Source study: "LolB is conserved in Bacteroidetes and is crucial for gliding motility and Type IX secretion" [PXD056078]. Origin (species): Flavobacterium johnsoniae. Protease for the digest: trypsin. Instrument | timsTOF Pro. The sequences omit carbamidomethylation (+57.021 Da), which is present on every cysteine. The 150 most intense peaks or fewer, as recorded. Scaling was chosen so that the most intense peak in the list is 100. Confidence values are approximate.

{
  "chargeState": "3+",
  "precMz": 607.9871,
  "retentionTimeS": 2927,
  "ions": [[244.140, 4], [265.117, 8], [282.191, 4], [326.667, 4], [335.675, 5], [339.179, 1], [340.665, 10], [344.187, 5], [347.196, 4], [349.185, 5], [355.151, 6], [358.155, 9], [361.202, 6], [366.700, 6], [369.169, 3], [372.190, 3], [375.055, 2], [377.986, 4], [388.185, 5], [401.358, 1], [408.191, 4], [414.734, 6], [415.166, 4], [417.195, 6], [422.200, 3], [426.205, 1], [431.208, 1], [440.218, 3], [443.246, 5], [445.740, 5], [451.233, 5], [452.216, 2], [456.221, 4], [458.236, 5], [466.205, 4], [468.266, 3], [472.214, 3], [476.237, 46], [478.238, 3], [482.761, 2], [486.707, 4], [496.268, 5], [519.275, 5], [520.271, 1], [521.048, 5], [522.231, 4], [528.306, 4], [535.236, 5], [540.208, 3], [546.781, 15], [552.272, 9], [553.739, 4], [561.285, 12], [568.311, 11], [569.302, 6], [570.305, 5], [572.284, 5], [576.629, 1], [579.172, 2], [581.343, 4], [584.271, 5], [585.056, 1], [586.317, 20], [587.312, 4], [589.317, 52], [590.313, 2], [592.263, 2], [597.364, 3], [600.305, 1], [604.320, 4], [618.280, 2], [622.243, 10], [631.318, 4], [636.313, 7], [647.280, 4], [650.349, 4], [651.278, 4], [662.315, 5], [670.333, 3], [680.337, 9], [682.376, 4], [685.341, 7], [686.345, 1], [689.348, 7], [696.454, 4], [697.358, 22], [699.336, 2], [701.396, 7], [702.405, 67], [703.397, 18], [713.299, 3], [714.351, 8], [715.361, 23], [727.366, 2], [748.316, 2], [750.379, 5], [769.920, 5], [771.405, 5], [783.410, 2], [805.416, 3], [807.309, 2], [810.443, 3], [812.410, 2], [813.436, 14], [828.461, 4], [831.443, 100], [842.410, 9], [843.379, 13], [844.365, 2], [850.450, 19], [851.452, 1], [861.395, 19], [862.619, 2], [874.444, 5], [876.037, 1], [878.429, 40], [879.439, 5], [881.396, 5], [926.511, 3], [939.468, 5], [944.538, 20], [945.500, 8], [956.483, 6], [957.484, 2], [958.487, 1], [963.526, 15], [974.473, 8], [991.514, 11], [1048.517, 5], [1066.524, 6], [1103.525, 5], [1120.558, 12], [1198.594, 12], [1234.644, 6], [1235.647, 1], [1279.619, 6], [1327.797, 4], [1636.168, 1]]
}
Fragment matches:
- 344.187: a3
- 347.196: y3
- 349.185: b6-H2O++
- 372.190: b3
- 431.208: b7-NH3++
- 476.237: y4
- 496.268: b8++
- 552.272: b9-NH3++
- 568.311: b5-H2O
- 569.302: b5-NH3
- 570.305: b5-NH3 iso1
- 572.284: y5-NH3
- 586.317: b5
- 589.317: y5
- 697.358: b6-H2O
- 702.405: y6
- 715.361: b6
- 783.410: y13++
- 813.436: y7-H2O
- 831.443: y7
- 861.395: b7-NH3
- 878.429: b7
- 879.439: b7 iso1
- 926.511: y8-H2O
- 944.538: y8
- 974.473: b8-NH3
- 991.514: b8
- 1103.525: b9-NH3
- 1120.558: b9
Interpretation: QKDLTEYLELLEEAK - 99%
PTMs: none; Molecular formula: C81H132N18O29; From protein: Threonine--tRNA ligase (thrS, A5FP01); Observed mass: 1820.939 Da; Order taken from the database: Q1-K2, L4-T5, E13-K15